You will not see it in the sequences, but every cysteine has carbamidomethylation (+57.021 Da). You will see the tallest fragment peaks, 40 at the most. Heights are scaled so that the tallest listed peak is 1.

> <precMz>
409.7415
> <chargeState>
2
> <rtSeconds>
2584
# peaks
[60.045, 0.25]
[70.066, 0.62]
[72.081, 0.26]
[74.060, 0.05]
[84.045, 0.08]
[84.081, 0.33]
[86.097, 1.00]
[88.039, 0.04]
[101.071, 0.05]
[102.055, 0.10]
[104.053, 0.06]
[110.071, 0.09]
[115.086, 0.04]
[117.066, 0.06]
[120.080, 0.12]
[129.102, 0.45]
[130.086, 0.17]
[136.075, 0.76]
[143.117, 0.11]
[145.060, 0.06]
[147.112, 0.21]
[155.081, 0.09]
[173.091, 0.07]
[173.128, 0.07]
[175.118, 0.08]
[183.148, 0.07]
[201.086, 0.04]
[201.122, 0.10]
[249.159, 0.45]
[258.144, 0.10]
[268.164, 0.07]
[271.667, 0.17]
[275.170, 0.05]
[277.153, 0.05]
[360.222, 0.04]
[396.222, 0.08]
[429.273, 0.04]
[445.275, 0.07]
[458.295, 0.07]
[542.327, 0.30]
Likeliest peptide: YLPGLQK
Assignment confidence: probable
Molecular formula: C39H63N9O10
Monoisotopic mass: 817.4698 Da
Precursor mass error: -1.6 ppm
Bonds covered: 4 of 6
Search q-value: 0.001
Protein match: Carboxypeptidase (ctsa, A0A671V0U9)
Neutral mass: 817.468 Da
Residues the ladder does not order: Y1-L2, G4-L5
Peaks accounted for: 147.112 is y1 | 275.170 is y2 | 445.275 is y4 | 542.327 is y5 | 271.667 is y5++ | 277.153 is b2 | 129.102 is y1-H2O | 130.086 is y1-NH3 | 258.144 is y2-NH3 | 249.159 is a2 | 155.081 is int(PG) | 268.164 is int(LPG) | 396.222 is int(PGLQ) | 70.066 is imm. P | 84.045 is imm. Q-NH3 | 84.081 is imm. K-NH3 | 86.097 is imm. L/I | 101.071 is imm. Q | 136.075 is imm. Y

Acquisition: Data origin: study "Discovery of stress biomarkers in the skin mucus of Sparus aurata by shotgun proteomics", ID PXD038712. Source species: Sparus aurata. Experimental condition: material: skin mucus; treatment: hypoxia. The digestion used trypsin. Spectrometer: Q Exactive.